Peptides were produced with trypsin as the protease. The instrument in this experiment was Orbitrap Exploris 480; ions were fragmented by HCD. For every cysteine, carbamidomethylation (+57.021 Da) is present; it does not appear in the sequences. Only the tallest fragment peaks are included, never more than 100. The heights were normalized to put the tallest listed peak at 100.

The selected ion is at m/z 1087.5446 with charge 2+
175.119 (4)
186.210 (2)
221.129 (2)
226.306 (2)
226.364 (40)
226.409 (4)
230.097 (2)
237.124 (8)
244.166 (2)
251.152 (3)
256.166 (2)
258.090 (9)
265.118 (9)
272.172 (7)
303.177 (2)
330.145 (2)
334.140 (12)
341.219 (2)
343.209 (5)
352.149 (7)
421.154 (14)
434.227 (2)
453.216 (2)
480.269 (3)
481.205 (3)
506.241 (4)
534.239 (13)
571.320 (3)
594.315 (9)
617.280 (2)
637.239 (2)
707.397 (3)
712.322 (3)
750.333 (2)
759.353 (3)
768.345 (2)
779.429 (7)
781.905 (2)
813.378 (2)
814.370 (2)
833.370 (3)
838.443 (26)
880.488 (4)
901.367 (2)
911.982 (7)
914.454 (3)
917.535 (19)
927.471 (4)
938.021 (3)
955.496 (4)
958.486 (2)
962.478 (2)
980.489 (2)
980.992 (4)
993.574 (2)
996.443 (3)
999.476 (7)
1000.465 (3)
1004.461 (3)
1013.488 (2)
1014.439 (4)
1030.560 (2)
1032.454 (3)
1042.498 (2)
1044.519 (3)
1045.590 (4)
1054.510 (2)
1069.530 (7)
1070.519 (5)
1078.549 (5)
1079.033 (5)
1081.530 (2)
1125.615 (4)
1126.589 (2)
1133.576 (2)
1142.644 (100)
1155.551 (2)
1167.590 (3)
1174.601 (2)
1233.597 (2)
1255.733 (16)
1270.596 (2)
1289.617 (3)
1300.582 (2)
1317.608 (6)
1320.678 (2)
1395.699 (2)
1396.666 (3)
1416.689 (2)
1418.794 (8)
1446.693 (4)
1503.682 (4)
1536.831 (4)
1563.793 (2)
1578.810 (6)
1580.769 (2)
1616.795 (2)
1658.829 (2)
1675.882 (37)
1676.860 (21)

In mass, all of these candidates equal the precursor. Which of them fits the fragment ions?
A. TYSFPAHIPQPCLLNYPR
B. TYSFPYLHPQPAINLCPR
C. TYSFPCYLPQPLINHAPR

C fits best.

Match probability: 0.99
What each peak is:
ion	m/z
y10	1142.64
y14	1675.88
y14 2+	838.44
y8	917.54
y11	1255.73
PCY internal	421.15
PCYL internal	534.24
b3-H2O	334.14
PC internal	258.09
b2	265.12
y5	594.32
a2	237.12
y12	1418.79
y2	272.17
b3	352.15
y15 2+	911.98
y13	1578.81
y3	343.21
prec-NH3 2+	1079.03
prec-H2O 2+	1078.55
y1	175.12
y10-NH3	1125.62
y16 2+	955.50
y9	1045.59
b8-H2O	1014.44
b4-H2O	481.21
y4	480.27
b8	1032.45
y6	707.40
PCYLPQ internal	759.35
a8	1004.46
LIN internal	341.22
PC-CO internal	230.10
b7-H2O	901.37
b13	1580.77
y14-NH3	1658.83